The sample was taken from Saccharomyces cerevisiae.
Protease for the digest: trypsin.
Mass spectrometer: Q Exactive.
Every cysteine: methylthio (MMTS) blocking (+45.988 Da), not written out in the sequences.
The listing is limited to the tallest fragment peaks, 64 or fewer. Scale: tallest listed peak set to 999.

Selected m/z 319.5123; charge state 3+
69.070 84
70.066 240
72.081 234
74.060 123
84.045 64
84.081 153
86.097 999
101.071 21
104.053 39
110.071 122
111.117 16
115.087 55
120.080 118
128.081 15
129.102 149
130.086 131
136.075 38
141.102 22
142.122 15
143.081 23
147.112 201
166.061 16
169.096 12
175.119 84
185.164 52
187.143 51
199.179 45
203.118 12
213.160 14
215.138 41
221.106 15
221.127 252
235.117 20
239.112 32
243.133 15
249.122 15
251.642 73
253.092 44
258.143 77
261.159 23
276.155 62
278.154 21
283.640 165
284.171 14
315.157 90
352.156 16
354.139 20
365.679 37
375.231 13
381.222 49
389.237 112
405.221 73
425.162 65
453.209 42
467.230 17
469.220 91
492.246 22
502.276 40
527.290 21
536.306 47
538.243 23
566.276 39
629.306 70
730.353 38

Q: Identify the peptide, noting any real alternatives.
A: ILTHDVMK - 99%

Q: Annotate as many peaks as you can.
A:
72.081  imm V
74.060  y1++
84.081  imm K-NH3
86.097  imm L/I
104.053  imm M
110.071  imm H
129.102  y1-H2O
130.086  y1-NH3
147.112  y1
187.143  internal LT-CO
199.179  a2
215.138  internal LT
239.112  internal TH
253.092  internal HD
278.154  y2
315.157  y5++
354.139  internal THD
365.679  y6++
453.209  internal THDV
492.246  y4
629.306  y5
730.353  y6

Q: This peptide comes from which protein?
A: Calcium-transporting ATPase 1 (PMR1, P13586), residues 806 to 813.

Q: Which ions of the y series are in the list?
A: y1, y2, y4, y5 and y6.

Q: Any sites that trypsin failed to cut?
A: No, none.